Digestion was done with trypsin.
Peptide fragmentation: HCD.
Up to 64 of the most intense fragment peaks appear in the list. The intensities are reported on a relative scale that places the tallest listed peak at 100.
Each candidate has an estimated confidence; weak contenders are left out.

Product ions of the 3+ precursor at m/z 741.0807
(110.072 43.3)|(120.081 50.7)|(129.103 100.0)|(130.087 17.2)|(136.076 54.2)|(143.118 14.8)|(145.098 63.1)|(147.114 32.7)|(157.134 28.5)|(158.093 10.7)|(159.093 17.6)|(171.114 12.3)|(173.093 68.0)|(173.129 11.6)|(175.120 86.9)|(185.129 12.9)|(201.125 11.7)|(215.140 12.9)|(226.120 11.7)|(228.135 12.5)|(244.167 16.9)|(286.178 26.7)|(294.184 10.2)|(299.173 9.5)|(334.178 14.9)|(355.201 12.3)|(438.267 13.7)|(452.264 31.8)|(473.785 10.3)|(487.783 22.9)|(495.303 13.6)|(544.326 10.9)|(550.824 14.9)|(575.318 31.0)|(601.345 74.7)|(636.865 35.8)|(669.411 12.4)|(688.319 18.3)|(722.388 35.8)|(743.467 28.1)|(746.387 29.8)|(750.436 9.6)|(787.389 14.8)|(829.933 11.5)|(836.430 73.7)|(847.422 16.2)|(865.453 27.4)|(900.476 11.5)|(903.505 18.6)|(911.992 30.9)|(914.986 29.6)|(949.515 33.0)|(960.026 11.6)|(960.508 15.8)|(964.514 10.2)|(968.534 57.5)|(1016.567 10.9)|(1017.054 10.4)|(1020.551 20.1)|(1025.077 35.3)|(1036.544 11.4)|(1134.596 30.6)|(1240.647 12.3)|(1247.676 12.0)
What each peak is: 175.120: y1 | 575.318: y5 | 722.388: y6 | 836.430: y7 | 949.515: y8 | 1020.551: y9 | 1134.596: y10 | 1247.676: y11 | 911.992: y16++ | 968.534: y17++ | 1025.077: y18++ | 173.093: b2 | 286.178: b3 | 669.411: b6 | 452.264: b8++ | 487.783: b9++ | 544.326: b10++ | 601.345: b11++ | 636.865: b12++ | 750.436: b14++ | 158.093: y1-NH3 | 960.026: y17-NH3++ | 1016.567: y18-NH3++ | 145.098: a2 | 157.134: int AI-CO | 185.129: int AI | 228.135: int LN | 299.173: int ALN | 334.178: int FSV | 110.072: Imm-H | 120.081: Imm-F
Candidates:
1. TAILNRPHALNALNFSVVDR - 99%
Molecular formula: C98H161N31O28 | Precursor error: +3.4 ppm | Share of listed intensity explained: 61% | Bond coverage: 13 of 19 | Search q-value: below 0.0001 | Order not fixed by the main ion series: T1-A2, N5-R6, P7-H8, S16-D19